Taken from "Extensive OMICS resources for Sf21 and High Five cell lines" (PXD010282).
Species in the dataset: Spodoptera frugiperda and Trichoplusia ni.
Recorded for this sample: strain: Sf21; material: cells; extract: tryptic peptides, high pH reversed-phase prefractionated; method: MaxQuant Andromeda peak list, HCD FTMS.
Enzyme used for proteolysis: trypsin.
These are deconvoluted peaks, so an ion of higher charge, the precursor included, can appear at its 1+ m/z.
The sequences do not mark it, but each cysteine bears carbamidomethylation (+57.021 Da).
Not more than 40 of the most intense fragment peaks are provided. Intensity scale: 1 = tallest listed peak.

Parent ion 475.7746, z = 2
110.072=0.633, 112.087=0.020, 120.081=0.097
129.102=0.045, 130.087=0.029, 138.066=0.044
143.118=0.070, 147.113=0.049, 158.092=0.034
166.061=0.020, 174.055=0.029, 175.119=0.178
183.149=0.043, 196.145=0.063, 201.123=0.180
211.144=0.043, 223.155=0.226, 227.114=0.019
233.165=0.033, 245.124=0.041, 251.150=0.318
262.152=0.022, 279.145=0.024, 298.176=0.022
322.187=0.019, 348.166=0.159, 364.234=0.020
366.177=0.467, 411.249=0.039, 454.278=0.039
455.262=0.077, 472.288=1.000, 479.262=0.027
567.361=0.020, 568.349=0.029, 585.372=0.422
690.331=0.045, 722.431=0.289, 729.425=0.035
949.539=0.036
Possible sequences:
- DLHLPLSR (99%)
Explained intensity: 86% | Observed mass: 949.535 Da
Ion assignments: [(110.072, "imm. H"), (112.087, "imm. R-NH3"), (158.092, "y1-NH3"), (175.119, "y1"), (183.149, "internal LP-CO"), (201.123, "a2"), (211.144, "internal LP"), (223.155, "internal LH-CO"), (245.124, "y2-NH3"), (251.150, "internal LH"), (262.152, "y2"), (298.176, "internal PLS"), (348.166, "b3-H2O"), (364.234, "internal LHL"), (366.177, "b3"), (454.278, "y4-H2O"), (455.262, "y4-NH3"), (472.288, "y4"), (479.262, "b4"), (567.361, "y5-H2O"), (568.349, "y5-NH3"), (585.372, "y5"), (722.431, "y6")]